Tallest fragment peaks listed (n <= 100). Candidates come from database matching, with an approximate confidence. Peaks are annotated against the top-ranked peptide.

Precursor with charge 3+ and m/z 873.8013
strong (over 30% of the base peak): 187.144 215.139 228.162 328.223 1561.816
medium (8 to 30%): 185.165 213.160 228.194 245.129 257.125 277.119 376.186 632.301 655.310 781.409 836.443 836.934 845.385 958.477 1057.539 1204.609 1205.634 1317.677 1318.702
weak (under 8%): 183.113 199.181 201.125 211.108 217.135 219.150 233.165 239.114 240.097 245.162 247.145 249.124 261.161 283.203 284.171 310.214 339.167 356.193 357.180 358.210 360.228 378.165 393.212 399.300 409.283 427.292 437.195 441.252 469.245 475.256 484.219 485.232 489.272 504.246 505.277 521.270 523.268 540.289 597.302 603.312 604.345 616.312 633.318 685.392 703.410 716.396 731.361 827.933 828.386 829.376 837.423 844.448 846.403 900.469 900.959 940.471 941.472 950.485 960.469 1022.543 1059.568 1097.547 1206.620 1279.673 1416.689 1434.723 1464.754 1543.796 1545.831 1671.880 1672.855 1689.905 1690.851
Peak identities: y2+ (284.17) | y4+ (540.29) | y5+ (655.31) | y6+ (845.39) | y7+ (958.48) | y8+ (1057.54) | y9+ (1204.61) | y10+ (1317.68) | y11+ (1464.75) | y12+ (1561.82) | y12++ (781.41) | b2+ (215.14) | b3+ (328.22) | b4+ (427.29) | b6+ (703.41) | y4-NH3+ (523.27) | y7-H2O+ (940.47) | y12-H2O+ (1543.80) | y13-H2O+ (1671.88) | y13-NH3+ (1672.86) | y13-H2O++ (836.44) | y13-NH3++ (836.93) | y14-H2O++ (900.47) | y14-NH3++ (900.96) | y15-NH3++ (950.49) | b3-H2O+ (310.21) | b4-H2O+ (409.28) | b6-H2O+ (685.39) | b13-NH3+ (1545.83) | a2+ (187.14) | internal LV-CO (185.17) | internal LV (213.16) | internal PF-CO (217.14) | internal VF-CO (219.15) | internal FL-CO (233.17) | internal PF (245.13) | internal VF (247.15) | internal FE-CO (249.12) | internal QQ (257.13) | internal FL (261.16) | internal FE (277.12) | internal VQQ (356.19) | internal PFL (358.21) | internal LVF (360.23) | internal VFE (376.19) | internal VFEV (475.26) | internal EVQQ (485.23) | internal LVFE (489.27) | internal FEVQ (504.25) | internal PFLF (505.28) | internal PFLFV (604.35)
Candidates:
1) TLLVFEVQQPFLFVLW[+3.9949]DQQHK (confidence 90%)
Mods: oxidation to kynurenine on W16
Elemental formula: C126H187N29O32
Monoisotopic mass: 2618.3897 Da
Mass error: -2.9 ppm
Taxon: Homo sapiens

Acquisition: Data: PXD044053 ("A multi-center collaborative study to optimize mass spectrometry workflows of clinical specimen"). Sample organism: Homo sapiens. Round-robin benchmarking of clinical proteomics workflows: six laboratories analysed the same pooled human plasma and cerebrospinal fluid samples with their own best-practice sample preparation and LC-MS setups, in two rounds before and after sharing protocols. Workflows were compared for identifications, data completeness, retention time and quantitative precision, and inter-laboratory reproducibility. Protease used: trypsin. The data were collected using HCD fragmentation.